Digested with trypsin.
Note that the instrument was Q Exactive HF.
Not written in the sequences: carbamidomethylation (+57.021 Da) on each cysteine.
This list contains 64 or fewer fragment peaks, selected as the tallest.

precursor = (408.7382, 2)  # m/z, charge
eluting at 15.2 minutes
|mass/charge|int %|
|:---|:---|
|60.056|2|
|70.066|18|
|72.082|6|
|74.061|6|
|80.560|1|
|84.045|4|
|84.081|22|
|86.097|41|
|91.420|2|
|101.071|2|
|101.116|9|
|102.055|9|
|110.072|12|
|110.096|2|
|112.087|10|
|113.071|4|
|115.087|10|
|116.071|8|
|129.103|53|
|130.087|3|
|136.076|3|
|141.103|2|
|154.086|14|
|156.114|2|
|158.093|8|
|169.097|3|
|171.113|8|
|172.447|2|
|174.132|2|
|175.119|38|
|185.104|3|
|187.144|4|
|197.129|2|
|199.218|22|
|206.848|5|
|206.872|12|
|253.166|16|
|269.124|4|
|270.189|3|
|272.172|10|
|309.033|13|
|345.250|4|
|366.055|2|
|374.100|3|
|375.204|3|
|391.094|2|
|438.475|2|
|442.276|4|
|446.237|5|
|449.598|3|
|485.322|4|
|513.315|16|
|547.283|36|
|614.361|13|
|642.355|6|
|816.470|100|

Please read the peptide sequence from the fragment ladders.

The precursor sits at m/z 408.7382 with charge 2+, so the neutral mass is 815.462 Da.

y ions: C-terminus first, starting mass water plus a proton (19.018):
y1 175.119: +156.101 = R
y3 375.204: +200.085 = a gap that fits A + E (order open)
y4 446.237: +71.033 = A
y5 547.283: +101.046 = T
Spacing between the final y ion and MH+: 269.19 = a gap that fits L/I + R (order open)

From a start of one proton (1.007), the b ions read from the N-terminal end:
b2 270.189: +269.182 = a gap that fits L/I + R (order open)
b4 442.276: +172.087 = a gap that fits A + T (order open)
b5 513.315: +71.039 = A
b6 642.355: +129.040 = E
MH+ less water exceeds the last b ion by 156.10, corresponding to R

So far the sequence reads [gap 269.182]TAAER, with masses in place of the unread parts.

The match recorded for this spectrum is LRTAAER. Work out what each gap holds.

The gap of 269.182 is LR, calculated 269.185.
Its calculated mass is 815.461 Da, and the precursor gives 815.462.

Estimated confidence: firm, 98%
What each peak is: immonium T at 74.061, immonium E-H2O at 84.045, immonium L/I at 86.097, immonium E at 102.055, immonium R-NH3 at 112.087, y1-NH3 at 158.093, y1 at 175.119, b2-NH3 at 253.166, b2 at 270.189, y3 at 375.204, b4 at 442.276, y4 at 446.237, a5 at 485.322, b5 at 513.315, y5 at 547.283, a6 at 614.361, b6 at 642.355, prec at 816.470